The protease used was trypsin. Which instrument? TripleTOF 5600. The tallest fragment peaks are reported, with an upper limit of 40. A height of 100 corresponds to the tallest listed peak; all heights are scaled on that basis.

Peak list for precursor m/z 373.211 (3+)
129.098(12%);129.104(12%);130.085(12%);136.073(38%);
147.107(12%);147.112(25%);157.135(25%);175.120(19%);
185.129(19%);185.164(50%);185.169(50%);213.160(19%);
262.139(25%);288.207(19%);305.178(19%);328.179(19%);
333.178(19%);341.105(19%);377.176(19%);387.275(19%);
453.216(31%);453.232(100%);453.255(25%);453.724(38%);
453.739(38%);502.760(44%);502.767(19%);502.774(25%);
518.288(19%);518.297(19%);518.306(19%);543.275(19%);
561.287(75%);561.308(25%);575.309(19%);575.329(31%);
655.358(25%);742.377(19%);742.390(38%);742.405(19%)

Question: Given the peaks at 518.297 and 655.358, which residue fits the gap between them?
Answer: The interval measures 137.061 and matches histidine (H), residue mass 137.059.

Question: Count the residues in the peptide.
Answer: Number of residues: 10.

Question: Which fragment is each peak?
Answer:
y1 +K	147.112
y3 +SA	305.178
y5 +NV	518.297
y6 +H	655.358
y6++	328.179
y7 +S	742.390
y8++ +Y	453.232
y9++ +V	502.760
b2 +LV	213.160
y1-H2O	129.104
y1-NH3	130.085
a2	185.164
Y immonium	136.073

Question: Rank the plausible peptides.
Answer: LVYSHNVSAK
Posterior probability: 99%

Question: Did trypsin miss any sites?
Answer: Count: 0.

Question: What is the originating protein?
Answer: Uncharacterized protein (CHLRE_01g013700v5, A8HPF4), residues 191 to 200.

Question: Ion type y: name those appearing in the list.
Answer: y1, y3, y5, y6, y7, y8 and y9.

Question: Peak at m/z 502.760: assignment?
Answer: The ion y9++ accounts for m/z 502.760: the last 9 residues (VYSHNVSAK), charge 2+.